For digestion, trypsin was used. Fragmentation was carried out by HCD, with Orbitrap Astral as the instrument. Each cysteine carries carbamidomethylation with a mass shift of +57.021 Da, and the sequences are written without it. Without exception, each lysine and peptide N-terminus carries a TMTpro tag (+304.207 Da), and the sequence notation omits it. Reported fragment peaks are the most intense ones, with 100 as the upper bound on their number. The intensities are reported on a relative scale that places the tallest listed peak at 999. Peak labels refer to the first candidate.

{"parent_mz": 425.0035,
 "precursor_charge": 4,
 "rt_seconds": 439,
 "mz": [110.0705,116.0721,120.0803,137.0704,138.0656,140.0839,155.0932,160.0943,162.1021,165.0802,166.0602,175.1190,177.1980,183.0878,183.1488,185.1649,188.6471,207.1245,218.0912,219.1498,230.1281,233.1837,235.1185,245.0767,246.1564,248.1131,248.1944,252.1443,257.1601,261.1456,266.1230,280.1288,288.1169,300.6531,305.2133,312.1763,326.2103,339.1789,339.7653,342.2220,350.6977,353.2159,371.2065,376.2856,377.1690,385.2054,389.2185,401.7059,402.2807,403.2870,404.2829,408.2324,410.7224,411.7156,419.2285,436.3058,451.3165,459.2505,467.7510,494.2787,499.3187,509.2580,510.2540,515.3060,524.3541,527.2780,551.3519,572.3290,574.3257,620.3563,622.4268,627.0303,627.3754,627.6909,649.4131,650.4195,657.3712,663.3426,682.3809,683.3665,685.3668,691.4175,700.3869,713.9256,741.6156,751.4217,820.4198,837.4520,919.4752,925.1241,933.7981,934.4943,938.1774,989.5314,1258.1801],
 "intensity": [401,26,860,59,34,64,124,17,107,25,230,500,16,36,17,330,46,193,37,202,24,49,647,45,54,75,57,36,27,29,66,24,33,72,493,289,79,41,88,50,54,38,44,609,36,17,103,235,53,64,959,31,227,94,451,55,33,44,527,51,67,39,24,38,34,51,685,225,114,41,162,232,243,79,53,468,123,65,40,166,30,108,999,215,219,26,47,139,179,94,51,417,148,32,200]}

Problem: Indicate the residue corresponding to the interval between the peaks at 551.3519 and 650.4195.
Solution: Here the gap is 99.0676, a match for valine (V) with its residue mass of 99.0684.

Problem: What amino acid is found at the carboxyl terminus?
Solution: The residue is arginine (R).

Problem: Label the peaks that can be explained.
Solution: 175.12 y1 +R, 312.18 y2 +H, 572.33 y4 +FI, 700.39 y5 +Q, 350.70 y5^2, 837.45 y6 +H, 419.23 y6^2, 934.49 y7 +P, 467.75 y7^2, 404.28 b1 +V, 551.35 b2 +F, 650.42 b3 +V, 499.32 b6^2 +IPH, 408.23 y3-17, 683.37 y5-17, 820.42 y6-17, 376.29 a1, 622.43 a3, 207.12 internal PH-28, 235.12 internal PH, 266.12 internal HQ, 389.22 internal QFI, 110.07 H immonium, 120.08 F immonium, 305.21 cleaved tag

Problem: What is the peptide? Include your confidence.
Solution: VFVIPHQFIHR
Estimated probability: 99%

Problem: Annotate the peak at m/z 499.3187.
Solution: The m/z 499.3187 peak is b6^2, meaning the first 6 residues (VFVIPH), charge 2+.

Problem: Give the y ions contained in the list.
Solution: y1, y2, y4, y5, y6 and y7.

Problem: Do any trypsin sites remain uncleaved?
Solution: Zero missed sites.